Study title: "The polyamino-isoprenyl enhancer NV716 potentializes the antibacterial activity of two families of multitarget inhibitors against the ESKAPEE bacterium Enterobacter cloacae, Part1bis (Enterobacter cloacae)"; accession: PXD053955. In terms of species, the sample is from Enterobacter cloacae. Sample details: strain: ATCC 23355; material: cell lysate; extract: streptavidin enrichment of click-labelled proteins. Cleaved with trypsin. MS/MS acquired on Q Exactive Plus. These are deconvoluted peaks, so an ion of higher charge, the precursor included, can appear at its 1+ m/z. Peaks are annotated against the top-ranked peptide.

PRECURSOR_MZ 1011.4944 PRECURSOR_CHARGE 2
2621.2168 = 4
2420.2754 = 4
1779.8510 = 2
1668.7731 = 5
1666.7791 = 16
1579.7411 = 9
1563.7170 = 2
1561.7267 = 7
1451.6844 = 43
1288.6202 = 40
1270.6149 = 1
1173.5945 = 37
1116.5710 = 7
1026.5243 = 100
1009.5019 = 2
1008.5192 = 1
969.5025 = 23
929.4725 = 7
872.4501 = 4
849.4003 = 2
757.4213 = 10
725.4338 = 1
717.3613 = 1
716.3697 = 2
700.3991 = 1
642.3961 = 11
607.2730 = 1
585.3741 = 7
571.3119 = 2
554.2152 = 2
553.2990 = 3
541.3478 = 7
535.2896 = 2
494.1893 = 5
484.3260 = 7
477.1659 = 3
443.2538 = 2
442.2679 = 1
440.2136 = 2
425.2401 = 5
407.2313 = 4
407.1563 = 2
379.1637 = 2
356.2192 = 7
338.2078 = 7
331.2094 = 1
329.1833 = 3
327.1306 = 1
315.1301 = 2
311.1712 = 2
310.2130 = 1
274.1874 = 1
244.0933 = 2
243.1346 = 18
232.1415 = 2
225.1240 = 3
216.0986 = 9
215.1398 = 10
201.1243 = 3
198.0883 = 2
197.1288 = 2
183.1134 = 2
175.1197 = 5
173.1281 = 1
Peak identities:
- y1 +R, 175.1197
- y2 +V, 274.1874
- y4 +PI, 484.3260
- y5 +T, 585.3741
- y6 +D(+57.02), 757.4213
- y7 +D, 872.4501
- y8 +G, 929.4725
- y9 +P, 1026.5243
- y10 +F, 1173.5945
- y11 +D, 1288.6202
- y12 +Y, 1451.6844
- y13 +Q, 1579.7411
- y14 +S, 1666.7791
- y15 +L, 1779.8510
- b2 +EL, 243.1346
- b3 +L, 356.2192
- b4 +S, 443.2538
- b5 +Q, 571.3119
- b7 +YD, 849.4003
- y9-18, 1008.5192
- y9-17, 1009.5019
- y11-18, 1270.6149
- y13-18, 1561.7267
- b2-18, 225.1240
- b3-18, 338.2078
- b4-18, 425.2401
- b5-18, 553.2990
- b6-18, 716.3697
- a2, 215.1398
- int. LS-28, 173.1281
- int. LS-18, 183.1134
- int. SQ-18, 198.0883
- int. LS, 201.1243
- int. SQ, 216.0986
- int. PIV, 310.2130
- int. LSQ-18, 311.1712
- int. LSQ, 329.1833
- int. SQY, 379.1637
- int. QYD, 407.1563
- int. LLSQ, 442.2679
- int. SQYD, 494.1893
ID: ELLSQYDFPGDD(+57.02)TPIVR
P(correct): 50%
Other contenders: ELLSQYDFPGD(+57.02)DTPIVR [20%]
The doubt is over which residue is modified.